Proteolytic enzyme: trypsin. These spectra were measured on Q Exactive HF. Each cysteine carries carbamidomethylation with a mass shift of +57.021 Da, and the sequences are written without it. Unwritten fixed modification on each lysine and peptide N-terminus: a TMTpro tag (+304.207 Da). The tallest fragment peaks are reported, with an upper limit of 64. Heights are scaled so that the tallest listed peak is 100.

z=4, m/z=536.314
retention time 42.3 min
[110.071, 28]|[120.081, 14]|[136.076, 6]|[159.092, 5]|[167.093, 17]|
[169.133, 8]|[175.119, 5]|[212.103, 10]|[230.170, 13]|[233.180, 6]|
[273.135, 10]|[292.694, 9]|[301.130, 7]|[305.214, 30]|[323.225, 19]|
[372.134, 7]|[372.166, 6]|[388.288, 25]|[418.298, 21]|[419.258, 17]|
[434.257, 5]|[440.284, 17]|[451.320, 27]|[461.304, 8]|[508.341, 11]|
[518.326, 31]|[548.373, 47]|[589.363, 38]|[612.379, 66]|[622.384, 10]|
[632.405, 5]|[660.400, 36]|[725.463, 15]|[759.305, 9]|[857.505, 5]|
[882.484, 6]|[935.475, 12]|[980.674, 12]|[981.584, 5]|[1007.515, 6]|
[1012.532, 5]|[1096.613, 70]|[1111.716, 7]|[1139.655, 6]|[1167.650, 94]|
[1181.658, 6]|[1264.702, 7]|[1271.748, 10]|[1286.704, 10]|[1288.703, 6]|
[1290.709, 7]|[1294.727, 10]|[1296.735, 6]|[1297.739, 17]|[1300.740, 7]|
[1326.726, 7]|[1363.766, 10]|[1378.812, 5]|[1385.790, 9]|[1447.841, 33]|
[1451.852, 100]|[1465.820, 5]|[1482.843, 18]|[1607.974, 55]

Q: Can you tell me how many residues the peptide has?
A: A total of 11 residues.

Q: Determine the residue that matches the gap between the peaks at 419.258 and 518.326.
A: Spacing 99.068 -> valine (V), residue mass 99.068.

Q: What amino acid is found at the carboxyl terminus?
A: Lysine, symbol K.

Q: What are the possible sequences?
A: NVAAPNCMKPK [confident]

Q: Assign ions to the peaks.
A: 451.320 is y1, 548.373 is y2, 980.674 is y3, 1111.716 is y4, 1271.748 is y5, 1385.790 is y6, 1482.843 is y7, 419.258 is b1, 518.326 is b2, 589.363 is b3, 660.400 is b4, 1465.820 is y7-NH3, 632.405 is a4, 372.134 is int PNC, 935.475 is int PNCMK, 305.214 is intact tag